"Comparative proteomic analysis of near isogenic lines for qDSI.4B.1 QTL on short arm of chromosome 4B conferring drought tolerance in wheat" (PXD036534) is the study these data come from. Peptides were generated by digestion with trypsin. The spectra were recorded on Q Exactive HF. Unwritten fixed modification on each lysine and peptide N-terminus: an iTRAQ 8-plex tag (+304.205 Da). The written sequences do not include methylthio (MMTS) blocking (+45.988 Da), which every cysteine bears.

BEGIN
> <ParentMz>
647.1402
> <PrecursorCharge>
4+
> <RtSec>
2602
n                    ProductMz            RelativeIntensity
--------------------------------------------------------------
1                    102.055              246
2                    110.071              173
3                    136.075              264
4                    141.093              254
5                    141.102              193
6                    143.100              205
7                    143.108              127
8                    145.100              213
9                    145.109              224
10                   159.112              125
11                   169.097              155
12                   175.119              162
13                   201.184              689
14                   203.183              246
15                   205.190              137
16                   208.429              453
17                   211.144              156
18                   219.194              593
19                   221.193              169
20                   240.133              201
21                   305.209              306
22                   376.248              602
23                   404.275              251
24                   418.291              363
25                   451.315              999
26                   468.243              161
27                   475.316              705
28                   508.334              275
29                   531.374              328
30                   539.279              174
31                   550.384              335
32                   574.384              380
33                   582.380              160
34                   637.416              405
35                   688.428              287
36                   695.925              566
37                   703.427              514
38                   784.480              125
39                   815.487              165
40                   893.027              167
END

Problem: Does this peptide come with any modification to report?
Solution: No.

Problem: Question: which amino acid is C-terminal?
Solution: K, that is, lysine.

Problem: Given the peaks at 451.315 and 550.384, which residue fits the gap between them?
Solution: A residue mass of 99.068, that of valine (V), matches the observed gap of 99.069.

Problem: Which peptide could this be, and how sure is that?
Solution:
* AVVEPSAKPAAATFSVK	very strong

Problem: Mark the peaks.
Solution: 451.315 = y(1) | 475.316 = b(2) | 376.248 = b(1) | 695.925 = b(8)++ | 703.427 = b(4) | 637.416 = y(3) | 574.384 = b(3) | 550.384 = y(2) | 305.209 = whole tag | 688.428 = PSAK internal | 102.055 = imm(E) | 240.133 = PAA internal | 141.102 = PA-CO internal | 815.487 = b(11)++ | 169.097 = PA internal | 784.480 = y(4)

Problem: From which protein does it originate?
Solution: pyridoxal 5'-phosphate synthase (glutamine hydrolyzing) (CFC21_052590, A0A9R1K6Y9), residues 15 to 31 (other genes whose proteins hold it: 3).